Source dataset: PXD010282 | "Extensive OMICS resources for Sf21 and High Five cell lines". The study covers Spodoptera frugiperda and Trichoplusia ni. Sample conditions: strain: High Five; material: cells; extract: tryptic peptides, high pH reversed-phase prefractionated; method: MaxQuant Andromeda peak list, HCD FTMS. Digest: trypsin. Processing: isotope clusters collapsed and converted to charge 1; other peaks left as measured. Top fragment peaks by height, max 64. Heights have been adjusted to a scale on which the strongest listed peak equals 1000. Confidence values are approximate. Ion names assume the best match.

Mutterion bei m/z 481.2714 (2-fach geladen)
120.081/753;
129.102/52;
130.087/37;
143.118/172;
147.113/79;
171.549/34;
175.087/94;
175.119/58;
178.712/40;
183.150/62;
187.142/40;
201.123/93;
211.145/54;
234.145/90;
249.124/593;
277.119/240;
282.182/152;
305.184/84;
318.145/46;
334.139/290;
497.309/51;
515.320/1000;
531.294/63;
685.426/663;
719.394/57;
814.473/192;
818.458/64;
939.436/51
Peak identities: imm F 120.081, y1-H2O 129.102, y1-NH3 130.087, y1 147.113, internal IP-CO 183.150, y4-NH3^2 201.123, internal IP 211.145, y2 234.145, a2 249.124, b2 277.119, internal PLA 282.182, y3 305.184, b3 334.139, y5-H2O 497.309, y5 515.320, y7 685.426, y8 814.473
First choice: FEGIPLASK 99%
Molecular formula: C45H72N10O13 | Theoretical neutral mass: 960.5280 Da | Error: +0.2 ppm | Backbone bonds with an ion: 7 of 8 | Protein match: RNA helicase (LOC113497755, A0A7E5VY45) | Measured neutral mass: 960.528 Da | Order not fixed by the main ion series: P5-L6